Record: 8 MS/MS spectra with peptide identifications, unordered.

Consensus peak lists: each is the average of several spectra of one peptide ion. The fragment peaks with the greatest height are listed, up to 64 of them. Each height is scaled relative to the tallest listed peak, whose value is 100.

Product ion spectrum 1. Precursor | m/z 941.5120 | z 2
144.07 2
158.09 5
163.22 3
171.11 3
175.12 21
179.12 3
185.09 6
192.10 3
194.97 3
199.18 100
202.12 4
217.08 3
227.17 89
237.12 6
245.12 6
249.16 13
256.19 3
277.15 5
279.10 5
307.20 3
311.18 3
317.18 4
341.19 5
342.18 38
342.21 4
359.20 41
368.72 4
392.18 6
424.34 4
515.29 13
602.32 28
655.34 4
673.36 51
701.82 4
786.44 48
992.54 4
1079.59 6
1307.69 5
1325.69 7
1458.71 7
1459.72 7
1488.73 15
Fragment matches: y1 +R at 175.12, y3 +PS at 359.20, y5 +GV at 515.29, y6 +S at 602.32, y7 +A at 673.36, y8 +L at 786.44, b2 +LL at 227.17, y1-NH3 at 158.09, y2-NH3 at 245.12, y3-H2O at 341.19, y3-NH3 at 342.18, a2 at 199.18, PS internal at 185.09, DT internal at 217.08, IY-CO internal at 249.16, IY internal at 277.15, YD internal at 279.10, IYD internal at 392.18
Peptide candidates:
* LLIYDTSK(hex)LASGVPSR (confidence 90%)
Share of listed intensity explained: 81%

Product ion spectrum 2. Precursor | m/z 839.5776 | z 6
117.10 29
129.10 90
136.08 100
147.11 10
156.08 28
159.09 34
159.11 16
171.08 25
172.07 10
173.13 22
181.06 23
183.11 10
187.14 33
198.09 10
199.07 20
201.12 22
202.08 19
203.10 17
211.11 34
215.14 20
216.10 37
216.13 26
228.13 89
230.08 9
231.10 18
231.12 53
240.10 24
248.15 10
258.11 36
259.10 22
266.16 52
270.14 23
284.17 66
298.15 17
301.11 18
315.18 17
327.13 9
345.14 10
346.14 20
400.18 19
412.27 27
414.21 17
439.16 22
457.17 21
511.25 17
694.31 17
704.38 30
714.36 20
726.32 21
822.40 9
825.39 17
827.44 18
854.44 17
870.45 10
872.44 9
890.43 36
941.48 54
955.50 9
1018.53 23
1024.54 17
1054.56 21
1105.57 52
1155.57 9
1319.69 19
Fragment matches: y1 +K at 147.11, y2 +H at 284.17, y3 +K at 412.27, y5 +YE at 704.38, y7 +AD at 890.43, y8 +K at 1018.53, y9 +S at 1105.57, y11 +TL at 1319.69, y15(2+) at 854.44, b2 +VQ at 228.13, b3 +W at 414.21, b7 at 870.45, b8 +A at 941.48, b9 +L at 1054.56, y1-H2O at 129.10, y2-H2O at 266.16, b2-NH3 at 211.11, SGN internal at 259.10, DNA internal at 301.11, SQE-H2O internal at 327.13, SQE internal at 345.14, SGNS internal at 346.14, VDNA internal at 400.18, immonium Y at 136.08, immonium W at 159.09
Peptide candidates:
* VQWKVDNALQSGNSQESVTEQDSKDSTYSLSSTLTLSKADYEKHK (confidence 90%)
Share of listed intensity explained: 53%

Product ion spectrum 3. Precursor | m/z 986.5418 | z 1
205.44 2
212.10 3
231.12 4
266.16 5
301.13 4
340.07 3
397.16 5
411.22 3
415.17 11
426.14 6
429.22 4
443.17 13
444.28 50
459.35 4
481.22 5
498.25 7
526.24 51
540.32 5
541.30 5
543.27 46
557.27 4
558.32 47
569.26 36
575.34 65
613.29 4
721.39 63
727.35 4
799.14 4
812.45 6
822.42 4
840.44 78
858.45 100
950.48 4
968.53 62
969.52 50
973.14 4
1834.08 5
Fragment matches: y4 at 444.28, y5 +N at 558.32, y6 +Y at 721.39, y7 +H at 858.45, b2 +KH at 266.16, b3 +Y at 429.22, b4 +N at 543.27, b6 +PS at 727.35, b7 +L at 840.44, y5-H2O at 540.32, y5-NH3 at 541.30, b4-NH3 at 526.24, a7 at 812.45, parent-H2O at 968.53, parent-NH3 at 969.52, NP internal at 212.10, HY internal at 301.13, HYN internal at 415.17
Peptide candidates:
* KHYNPSLK (confidence 99%)
Share of listed intensity explained: 76%

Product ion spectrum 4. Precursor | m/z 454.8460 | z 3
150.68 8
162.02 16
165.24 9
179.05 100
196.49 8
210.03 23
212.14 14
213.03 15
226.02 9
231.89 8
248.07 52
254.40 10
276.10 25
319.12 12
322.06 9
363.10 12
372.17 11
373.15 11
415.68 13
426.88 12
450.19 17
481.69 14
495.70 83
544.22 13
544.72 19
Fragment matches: y1 +C(cam) at 179.05, y2 +P at 276.10, y3 +P at 373.15, b2 +SC(cam) at 248.07, b3 +D at 363.10, b7(2+) at 415.68, b8(2+) +C(cam) at 495.70, b9(2+) +P at 544.22
Peptide candidates:
* SC(cam)DKTHTC(cam)PPC(cam) (confidence 99%)
Share of listed intensity explained: 59%

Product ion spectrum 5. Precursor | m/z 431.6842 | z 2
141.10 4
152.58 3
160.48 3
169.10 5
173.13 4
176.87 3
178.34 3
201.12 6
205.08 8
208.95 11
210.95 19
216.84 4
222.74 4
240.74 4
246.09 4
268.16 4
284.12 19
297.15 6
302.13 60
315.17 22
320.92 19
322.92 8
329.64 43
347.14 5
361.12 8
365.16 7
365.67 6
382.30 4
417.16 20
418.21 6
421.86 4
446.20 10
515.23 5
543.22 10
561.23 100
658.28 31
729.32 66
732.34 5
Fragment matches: y2 +AD at 205.08, y3 +P at 302.13, y4 +D at 417.16, b2 +VT at 201.12, b3 +N at 315.17, b4 +M at 446.20, b5 +D at 561.23, b6 +P at 658.28, b7 +A at 729.32, y3-H2O at 284.12, b3-H2O at 297.15, b5-H2O at 543.22, a2 at 173.13, a4 at 418.21, PA-CO internal at 141.10, PA internal at 169.10, NM internal at 246.09, TNM internal at 347.14, NMD internal at 361.12
Peptide candidates:
* VTNMDPAD (confidence 99%)
Share of listed intensity explained: 71%

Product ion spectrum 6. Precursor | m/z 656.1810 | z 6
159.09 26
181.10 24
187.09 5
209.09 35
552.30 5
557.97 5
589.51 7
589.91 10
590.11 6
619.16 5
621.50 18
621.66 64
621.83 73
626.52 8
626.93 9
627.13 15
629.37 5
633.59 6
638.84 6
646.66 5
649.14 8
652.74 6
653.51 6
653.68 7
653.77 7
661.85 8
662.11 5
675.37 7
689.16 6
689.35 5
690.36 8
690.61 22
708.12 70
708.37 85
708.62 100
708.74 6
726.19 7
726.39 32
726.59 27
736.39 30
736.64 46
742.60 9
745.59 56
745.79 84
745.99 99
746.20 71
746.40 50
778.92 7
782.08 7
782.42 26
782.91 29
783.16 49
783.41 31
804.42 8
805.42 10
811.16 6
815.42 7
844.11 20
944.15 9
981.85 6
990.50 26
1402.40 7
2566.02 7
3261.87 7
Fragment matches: y11(2+) at 629.37, y14(3+) +HYN at 557.97, y19(3+) at 782.08, y20(3+) +W at 844.11, y31(6+) at 621.50, b2 +Q(pyro)P at 209.09, b7 at 675.37, b8 +E at 804.42, b9 +W at 990.50, b10(2+) +L at 552.30, a2 at 181.10, immonium W at 159.09, y31(6+) M+1 at 621.66, y31(6+) M+2 at 621.83
Peptide candidates:
* Q(pyro)PPGKALEWLADIWWDDKKHYNPSLKDRLTISK (confidence 90%)
Share of listed intensity explained: 22%

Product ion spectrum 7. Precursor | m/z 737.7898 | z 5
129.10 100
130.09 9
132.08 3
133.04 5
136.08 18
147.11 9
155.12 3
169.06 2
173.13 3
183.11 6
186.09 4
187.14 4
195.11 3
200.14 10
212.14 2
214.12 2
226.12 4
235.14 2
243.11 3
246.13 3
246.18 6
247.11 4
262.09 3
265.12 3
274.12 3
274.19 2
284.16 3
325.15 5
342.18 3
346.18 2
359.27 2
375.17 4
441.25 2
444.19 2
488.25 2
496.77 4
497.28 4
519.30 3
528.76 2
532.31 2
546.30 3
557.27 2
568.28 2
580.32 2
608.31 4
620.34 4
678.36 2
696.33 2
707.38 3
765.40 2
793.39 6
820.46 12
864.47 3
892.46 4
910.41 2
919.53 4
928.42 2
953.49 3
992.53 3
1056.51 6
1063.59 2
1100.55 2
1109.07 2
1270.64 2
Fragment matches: y1 +K at 147.11, y2 +V at 246.18, y3 +L at 359.27, y4 +C(cam) at 519.30, y5 +T at 620.34, y7 +SL at 820.46, y8 +V at 919.53, y19(2+) at 1109.07, b2 +AK at 200.14, b8 at 864.47, b9 +Q at 992.53, b9(2+) at 496.77, b10(2+) +V at 546.30, b12(2+) +YT at 678.36, y1-H2O at 129.10, y1-NH3 at 130.09, y19-NH3(2+) at 1100.55, b2-NH3 at 183.11, b9-NH3(2+) at 488.25, NQV internal at 342.18, LTC(cam) internal at 375.17, PREPQ internal at 608.31, PPSREE internal at 696.33, PREPQV internal at 707.38, immonium C(cam) at 133.04, immonium Y at 136.08, b9(2+) M+1 at 497.28
Peptide candidates:
* AKGQPREPQVYTLPPSREEMTKNQVSLTC(cam)LVK (confidence 90%)
Share of listed intensity explained: 68%

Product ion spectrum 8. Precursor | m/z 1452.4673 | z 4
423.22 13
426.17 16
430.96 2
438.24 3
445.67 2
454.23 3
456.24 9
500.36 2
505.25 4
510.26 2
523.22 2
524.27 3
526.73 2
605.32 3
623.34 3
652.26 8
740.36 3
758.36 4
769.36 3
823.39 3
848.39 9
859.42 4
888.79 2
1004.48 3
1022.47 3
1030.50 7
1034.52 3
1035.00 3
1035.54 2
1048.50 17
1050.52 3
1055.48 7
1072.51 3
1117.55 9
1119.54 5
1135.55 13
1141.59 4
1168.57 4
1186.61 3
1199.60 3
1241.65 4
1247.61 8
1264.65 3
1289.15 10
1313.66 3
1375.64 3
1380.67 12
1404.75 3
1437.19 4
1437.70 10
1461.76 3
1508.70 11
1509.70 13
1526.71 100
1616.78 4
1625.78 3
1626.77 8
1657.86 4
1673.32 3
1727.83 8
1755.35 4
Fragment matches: y4 at 505.25, y6 +TY at 769.36, y9 +GTQ at 1055.48, y10 +L at 1168.57, y14 at 1526.71, y15 +V at 1625.78, b3 +DYF at 426.17, b4 +P at 523.22, b5 +E at 652.26, b7 +PV at 848.39, b9 +TV at 1048.50, b26(2+) at 1380.67, b27(2+) +L at 1437.19, b31(2+) at 1616.78, b32(2+) +L at 1673.32, y14-H2O at 1508.70, y14-NH3 at 1509.70, b9-H2O at 1030.50, PEPV internal at 423.22, PEPVT internal at 524.27, PEPVTV internal at 623.34, b27(2+) M+1 at 1437.70
Peptide candidates:
* DYFPEPVTVSWNSGALTSGVHTFPAVLQSSGLYSLSSVVTVPSSSLGTQTYIC(cam)NV (confidence 90%)
Share of listed intensity explained: 61%

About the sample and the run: Fragmentation used: HCD.